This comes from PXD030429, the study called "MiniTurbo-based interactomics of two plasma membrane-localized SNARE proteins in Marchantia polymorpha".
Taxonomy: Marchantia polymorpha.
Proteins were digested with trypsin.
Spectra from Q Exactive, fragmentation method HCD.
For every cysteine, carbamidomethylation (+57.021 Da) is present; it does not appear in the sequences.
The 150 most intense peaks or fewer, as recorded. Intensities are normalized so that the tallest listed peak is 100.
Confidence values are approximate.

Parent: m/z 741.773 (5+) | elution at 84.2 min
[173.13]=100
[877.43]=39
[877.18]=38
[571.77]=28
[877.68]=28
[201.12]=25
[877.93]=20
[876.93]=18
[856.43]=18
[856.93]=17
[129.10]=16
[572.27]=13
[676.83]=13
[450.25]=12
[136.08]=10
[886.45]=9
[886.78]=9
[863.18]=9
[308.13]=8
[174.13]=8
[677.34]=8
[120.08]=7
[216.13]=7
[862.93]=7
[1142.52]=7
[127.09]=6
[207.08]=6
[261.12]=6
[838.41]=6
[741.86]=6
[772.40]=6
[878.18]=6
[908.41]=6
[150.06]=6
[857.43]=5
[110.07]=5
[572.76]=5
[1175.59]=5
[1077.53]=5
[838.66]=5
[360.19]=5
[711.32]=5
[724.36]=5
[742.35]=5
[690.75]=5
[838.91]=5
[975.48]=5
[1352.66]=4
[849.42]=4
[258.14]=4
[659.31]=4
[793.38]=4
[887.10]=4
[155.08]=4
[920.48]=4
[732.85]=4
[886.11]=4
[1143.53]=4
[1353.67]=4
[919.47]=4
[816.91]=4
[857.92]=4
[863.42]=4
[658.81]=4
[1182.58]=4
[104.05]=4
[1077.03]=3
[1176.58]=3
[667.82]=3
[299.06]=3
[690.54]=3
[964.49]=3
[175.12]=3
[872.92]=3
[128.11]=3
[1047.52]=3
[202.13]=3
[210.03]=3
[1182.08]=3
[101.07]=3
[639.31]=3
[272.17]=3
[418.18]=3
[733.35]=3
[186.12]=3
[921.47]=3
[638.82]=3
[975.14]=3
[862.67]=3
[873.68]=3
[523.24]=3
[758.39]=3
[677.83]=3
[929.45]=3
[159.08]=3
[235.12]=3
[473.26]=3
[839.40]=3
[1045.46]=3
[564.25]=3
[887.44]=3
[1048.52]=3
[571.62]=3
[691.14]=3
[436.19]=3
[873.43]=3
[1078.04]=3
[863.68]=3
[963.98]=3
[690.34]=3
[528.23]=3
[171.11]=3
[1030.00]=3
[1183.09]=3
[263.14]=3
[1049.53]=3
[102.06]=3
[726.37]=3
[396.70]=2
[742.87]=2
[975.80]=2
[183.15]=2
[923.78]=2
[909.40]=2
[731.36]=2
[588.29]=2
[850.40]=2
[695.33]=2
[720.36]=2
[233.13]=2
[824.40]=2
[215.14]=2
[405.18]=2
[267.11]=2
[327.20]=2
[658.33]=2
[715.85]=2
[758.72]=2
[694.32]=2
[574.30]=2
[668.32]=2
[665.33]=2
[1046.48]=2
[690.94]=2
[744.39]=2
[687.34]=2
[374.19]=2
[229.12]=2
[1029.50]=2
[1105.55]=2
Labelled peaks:
immonium E	102.06
immonium M	104.05
immonium H	110.07
immonium F	120.08
GP-CO internal	127.09
immonium Y	136.08
GP internal	155.08
LG internal	171.11
a2	173.13
a2 isotope	174.13
y1	175.12
b2	201.12
b2 isotope	202.13
TL internal	215.14
SK internal	216.13
EV internal	229.12
PY-CO internal	233.13
PH internal	235.12
b3	258.14
PY internal	261.12
YV internal	263.14
HE internal	267.11
PYV internal	360.19
y4	450.25
y9++	523.24
y10++	571.77
y10++ isotope	572.27
y10++ 2nd isotope	572.76
b19+++	665.33
y12-H2O++	667.82
y12-H2O++ isotope	668.32
y12++	676.83
y12++ isotope	677.34
y12++ 2nd isotope	677.83
y31^5	690.34
y31^5 isotope	690.54
y6	694.32
y19+++	724.36
y13++	726.37
y7	793.38
y15++	856.43
y15++ isotope	856.93
y15++ 2nd isotope	857.43
y15++ 3rd isotope	857.92
y24+++	886.11
y24+++ isotope	886.45
y24+++ 2nd isotope	886.78
y8	908.41
b9	920.48
y17++	963.98
y17++ isotope	964.49
y18++	1029.50
y18++ isotope	1030.00
y9	1045.46
b29+++	1047.52
y19-H2O++	1077.03
y19-NH3++	1077.53
y19-NH3++ isotope	1078.04
y10	1142.52
y10 isotope	1143.53
y12	1352.66
y12 isotope	1353.67
Putative peptide: SLGPSEVLHEPTADTLMSKPYVPLPHDVEDFGAR
Confidence in the match: fairly confident, 90%
Alternative assignments: none found
Modified residues: none; Backbone bonds with an ion: 18 of 33; Neutral mass: 3703.829 Da